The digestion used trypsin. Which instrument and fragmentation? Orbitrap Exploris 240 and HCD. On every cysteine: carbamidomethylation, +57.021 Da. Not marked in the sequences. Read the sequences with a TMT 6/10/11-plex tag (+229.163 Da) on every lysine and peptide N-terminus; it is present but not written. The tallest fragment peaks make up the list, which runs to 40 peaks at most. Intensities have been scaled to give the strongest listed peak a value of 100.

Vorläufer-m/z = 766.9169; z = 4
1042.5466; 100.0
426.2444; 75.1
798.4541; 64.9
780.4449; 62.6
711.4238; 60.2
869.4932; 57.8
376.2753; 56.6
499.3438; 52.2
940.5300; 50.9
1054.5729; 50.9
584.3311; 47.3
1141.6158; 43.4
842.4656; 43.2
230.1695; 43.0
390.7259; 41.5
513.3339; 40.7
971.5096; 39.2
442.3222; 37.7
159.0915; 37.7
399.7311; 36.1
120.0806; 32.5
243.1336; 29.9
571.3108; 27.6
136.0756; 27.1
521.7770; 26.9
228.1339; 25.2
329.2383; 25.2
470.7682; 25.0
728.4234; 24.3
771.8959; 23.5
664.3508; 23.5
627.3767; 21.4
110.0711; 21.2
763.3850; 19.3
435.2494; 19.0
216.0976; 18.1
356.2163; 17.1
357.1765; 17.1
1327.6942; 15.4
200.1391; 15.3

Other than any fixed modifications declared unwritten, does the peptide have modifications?
No, none.

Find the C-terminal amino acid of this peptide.
That is lysine (K).

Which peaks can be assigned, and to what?
y1 = 376.2753 | y2 = 513.3339 | y3 = 627.3767 | y4 = 728.4234 | y5 = 842.4656 | y6 = 971.5096 | y7 = 1042.5466 | y7^2 = 521.7770 | y8 = 1141.6158 | y8^2 = 571.3108 | y9 = 1327.6942 | y9^2 = 664.3508 | y11^2 = 771.8959 | b1 = 329.2383 | b2 = 442.3222 | b3 = 499.3438 | b5 = 711.4238 | b6 = 798.4541 | b7 = 869.4932 | b8 = 940.5300 | b9 = 1054.5729 | y11-17^2 = 763.3850 | b6-18 = 780.4449 | int. NL-28 = 200.1391 | int. NT = 216.0976 | int. NL = 228.1339 | int. LE = 243.1336 | int. LEL = 356.2163 | int. NLE = 357.1765 | H immonium = 110.0711 | W immonium = 159.0915 | whole tag = 230.1695

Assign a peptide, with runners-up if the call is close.
VLGPDSAANLELINTWVAENTNHK
How sure: near certain

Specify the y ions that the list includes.
y1, y2, y3, y4, y5, y6, y7, y8, y9 and y11.